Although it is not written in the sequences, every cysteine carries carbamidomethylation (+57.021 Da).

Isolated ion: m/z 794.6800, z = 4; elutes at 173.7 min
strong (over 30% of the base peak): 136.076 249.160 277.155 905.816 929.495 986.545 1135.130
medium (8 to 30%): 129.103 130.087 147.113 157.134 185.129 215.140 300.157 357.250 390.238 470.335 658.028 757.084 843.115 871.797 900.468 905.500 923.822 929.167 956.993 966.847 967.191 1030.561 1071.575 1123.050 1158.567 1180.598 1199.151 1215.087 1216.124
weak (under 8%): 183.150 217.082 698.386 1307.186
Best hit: YLIATSEQPIAALHRDEWLRPEDLPIK isolated at M+1
Probability correct: 90%
Modifications: none
Elemental formula: C145H228N38O42
Calculated mass: 3173.6873 Da
Observed mass: 3174.691 Da (M+1 peak)
Order taken from the database: Y1-L2, A4-T5, S6-E7, P9-D16, E17-D23, P25-I26
Annotation:
- 147.113: y1
- 357.250: y3
- 470.335: y4
- 698.386: y11++
- 1135.130: y19++
- 757.084: y19+++
- 1199.151: y20++
- 1307.186: y22++
- 871.797: y22+++
- 929.167: y24+++
- 966.847: y25+++
- 277.155: b2
- 390.238: b3
- 129.103: y1-H2O
- 130.087: y1-NH3
- 249.160: a2
- 157.134: internal-IA-CO
- 185.129: internal-IA
- 217.082: internal-SE
- 136.076: immonium Y
- 929.495: y24+++ isotope

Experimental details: Organism of origin: Homo sapiens. Conditions of this sample: material: peripheral blood mononuclear cells; treatment: inflammatory stimulation plus dexamethasone; extract: cytoplasmic proteins. Digestion of the proteins employed trypsin. Fragmentation type: HCD.